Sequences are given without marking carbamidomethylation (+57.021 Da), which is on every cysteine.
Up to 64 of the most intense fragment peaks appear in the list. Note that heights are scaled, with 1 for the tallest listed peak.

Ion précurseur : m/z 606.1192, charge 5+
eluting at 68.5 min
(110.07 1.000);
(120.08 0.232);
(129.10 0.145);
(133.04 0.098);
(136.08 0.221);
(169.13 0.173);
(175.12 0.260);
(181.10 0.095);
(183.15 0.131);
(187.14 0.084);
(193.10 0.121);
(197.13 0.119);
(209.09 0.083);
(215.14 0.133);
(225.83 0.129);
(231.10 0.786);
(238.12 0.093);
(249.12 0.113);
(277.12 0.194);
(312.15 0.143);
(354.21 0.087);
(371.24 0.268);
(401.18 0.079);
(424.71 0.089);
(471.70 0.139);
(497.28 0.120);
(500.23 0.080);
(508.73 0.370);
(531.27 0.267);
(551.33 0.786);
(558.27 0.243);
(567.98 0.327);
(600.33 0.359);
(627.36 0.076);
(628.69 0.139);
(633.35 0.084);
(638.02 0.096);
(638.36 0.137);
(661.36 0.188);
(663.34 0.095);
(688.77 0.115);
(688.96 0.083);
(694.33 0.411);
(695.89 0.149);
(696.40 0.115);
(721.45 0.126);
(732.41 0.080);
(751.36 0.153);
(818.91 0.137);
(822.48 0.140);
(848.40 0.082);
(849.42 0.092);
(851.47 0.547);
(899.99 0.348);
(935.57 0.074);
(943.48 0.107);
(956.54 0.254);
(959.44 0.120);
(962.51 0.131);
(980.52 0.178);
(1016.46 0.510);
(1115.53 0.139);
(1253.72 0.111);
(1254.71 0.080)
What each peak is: 175.12 [y(1) +R], 371.24 [y(3) +PV], 531.27 [y(4) +C], 694.33 [y(5) +Y], 751.36 [y(6) +G], 848.40 [y(7) +P], 424.71 [y(7)++], 959.44 [y(8) +E[Dehydrated]], 1016.46 [y(9) +G], 508.73 [y(9)++], 1115.53 [y(10) +V], 558.27 [y(10)++], 663.34 [y(12)++ +PI], 818.91 [y(15)++ +PVD], 497.28 [b(4)], 1253.72 [b(12)], 627.36 [b(12)++], 695.89 [b(13)++ +H], 851.47 [b(16)++ +PVD], 567.98 [b(16)+++], 899.99 [b(17)++ +P], 600.33 [b(17)+++], 956.54 [b(18)++ +I], 638.02 [b(18)+++], 354.21 [y(3)-NH3], 500.23 [y(9)-NH3++], 169.13 [int(PV-CO)], 181.10 [int(E[Dehydrated]P-CO)], 187.14 [int(TL-CO)], 197.13 [int(PV)], 209.09 [int(E[Dehydrated]P)], 215.14 [int(TL)], 312.15 [int(PVD)], 110.07 [Imm-H], 133.04 [Imm-C(cam)], 136.08 [Imm-Y], 638.36 [b(18)+++ iso1]
Peptide: RKPDGTTTLGLLHPVDPIVGE[Dehydrated]PGYCPVR
Match probability: 0.90
Chemical formula: C135H216N38O39S
Error: -7.0 ppm
Explained intensity: 63%
Bonds covered: 14 of 27
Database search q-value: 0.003
Protein: Bromodomain-containing protein 7 (BRD7, Q9NPI1)
Neutral mass: 3025.560 Da

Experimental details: Sample: Homo sapiens. Structural study of the recombinant 13-subunit human PBAF chromatin remodeling complex bound to an in vitro acetylated nucleosome in the ADP-BeF3 state. Cross-linking mass spectrometry of the PBAF-nucleosome complex supported cryo-EM model building; the three runs are repeat injections of one cross-linked sample. Conditions of this sample: strain: Expi293F; material: purified recombinant PBAF complex bound to acetylated nucleosome; treatment: DSS cross-linking with ADP-BeF3. The sample was digested using trypsin. Note that the data were acquired on Q Exactive with HCD fragmentation.